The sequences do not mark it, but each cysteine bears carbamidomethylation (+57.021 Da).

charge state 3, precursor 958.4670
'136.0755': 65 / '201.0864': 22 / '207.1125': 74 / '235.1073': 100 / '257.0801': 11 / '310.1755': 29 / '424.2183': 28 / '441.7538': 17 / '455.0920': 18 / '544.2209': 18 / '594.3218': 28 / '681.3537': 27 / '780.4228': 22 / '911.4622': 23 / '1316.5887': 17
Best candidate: AYVPDDDRTESSTLVAEIMVSGLNYK [90%]
Error: -0.3 ppm | Matched intensity: 84% | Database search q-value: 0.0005 | Source protein: Pro-epidermal growth factor (Egf, Q6P6T8) | Residues: 810-835 | Precursor neutral mass: 2872.379 Da | Order not shown by the fragments: A1-Y2, V3-I18, G22-L23, Y25-K26
Peak annotations: 136.0755 imm Y, 201.0864 internal AE, 207.1125 a2, 235.1073 b2, 310.1755 y2, 424.2183 y3, 594.3218 y5, 681.3537 y6, 780.4228 y7, 911.4622 y8

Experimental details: The sample was sourced from Rattus norvegicus. Sample details: method: nanoLC-MS/MS, data-dependent acquisition, label-free. The proteins were cleaved with trypsin.